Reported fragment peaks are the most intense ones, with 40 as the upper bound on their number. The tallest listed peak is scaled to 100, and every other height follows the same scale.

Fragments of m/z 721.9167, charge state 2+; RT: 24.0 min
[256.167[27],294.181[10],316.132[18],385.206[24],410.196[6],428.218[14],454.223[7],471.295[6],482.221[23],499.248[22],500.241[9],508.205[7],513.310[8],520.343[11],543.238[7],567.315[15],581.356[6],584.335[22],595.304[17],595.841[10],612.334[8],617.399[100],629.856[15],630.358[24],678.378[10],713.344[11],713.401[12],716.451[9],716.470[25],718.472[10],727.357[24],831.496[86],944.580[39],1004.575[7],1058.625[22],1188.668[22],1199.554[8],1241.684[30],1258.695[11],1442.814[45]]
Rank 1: AIAENLDVPLIFK [0.99]
PTMs: none
Formula: C68H111N15O19
Error: +0.5 ppm
Organism: Akkermansia muciniphila
Precursor neutral mass: 1441.819 Da
Order not fixed by the main ion series: A1-I2, F12-K13
Annotated peaks:
[256.167[27] = b3+,294.181[10] = y2+,316.132[18] = ?,385.206[24] = b4+,410.196[6] = ?,428.218[14] = ?,454.223[7] = ?,471.295[6] = int PLIF,482.221[23] = b5-NH3+,499.248[22] = b5+,500.241[9] = ?,508.205[7] = ?,513.310[8] = ?,520.343[11] = y4+,543.238[7] = ?,567.315[15] = ?,581.356[6] = ?,584.335[22] = a6+,595.304[17] = b6-NH3+,595.841[10] = ?,612.334[8] = b6+,617.399[100] = y5+,629.856[15] = y11++,630.358[24] = y11++ M+1,678.378[10] = ?,713.344[11] = ?,713.401[12] = parent-NH3++,716.451[9] = ?,716.470[25] = y6+,718.472[10] = ?,727.357[24] = b7+,831.496[86] = y7+,944.580[39] = y8+,1004.575[7] = ?,1058.625[22] = y9+,1188.668[22] = ?,1199.554[8] = ?,1241.684[30] = y11-NH3+,1258.695[11] = y11+,1442.814[45] = parent+]

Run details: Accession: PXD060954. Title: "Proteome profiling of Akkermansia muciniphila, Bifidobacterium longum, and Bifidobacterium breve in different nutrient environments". The sample under study is from Akkermansia muciniphila ATCC BAA-835. The peptides result from digestion with trypsin. Instrument for these spectra: timsTOF Pro.